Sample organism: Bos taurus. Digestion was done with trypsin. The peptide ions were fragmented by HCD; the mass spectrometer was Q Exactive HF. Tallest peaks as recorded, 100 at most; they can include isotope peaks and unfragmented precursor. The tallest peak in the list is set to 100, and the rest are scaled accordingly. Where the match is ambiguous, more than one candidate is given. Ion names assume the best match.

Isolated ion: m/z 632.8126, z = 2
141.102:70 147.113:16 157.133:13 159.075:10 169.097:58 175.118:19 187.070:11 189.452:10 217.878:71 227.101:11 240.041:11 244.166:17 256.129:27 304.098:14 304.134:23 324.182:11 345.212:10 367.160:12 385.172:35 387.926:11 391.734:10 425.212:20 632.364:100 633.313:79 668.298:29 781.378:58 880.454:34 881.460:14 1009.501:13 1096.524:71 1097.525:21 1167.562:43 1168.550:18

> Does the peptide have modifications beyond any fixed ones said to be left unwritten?
Negative.

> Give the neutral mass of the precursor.
A neutral mass of 1263.611 Da follows from (m/z − 1.00728) × 2.

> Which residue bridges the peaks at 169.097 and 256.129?
The step is 87.032; serine (S) has residue mass 87.032 and matches it.

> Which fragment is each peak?
141.102	a2
159.075	int AS
169.097	b2
175.118	y1
256.129	b3
367.160	b4-H2O
385.172	b4
425.212	y3
668.298	y5
781.378	y6
880.454	y7
881.460	y7 iso1
1009.501	y8
1096.524	y9
1097.525	y9 iso1
1167.562	y10

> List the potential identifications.
#1 PASEVLNEYSR: very high

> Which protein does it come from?
Vesicle transport protein USE1 (USE1, F6QDZ3), residues 90 to 100.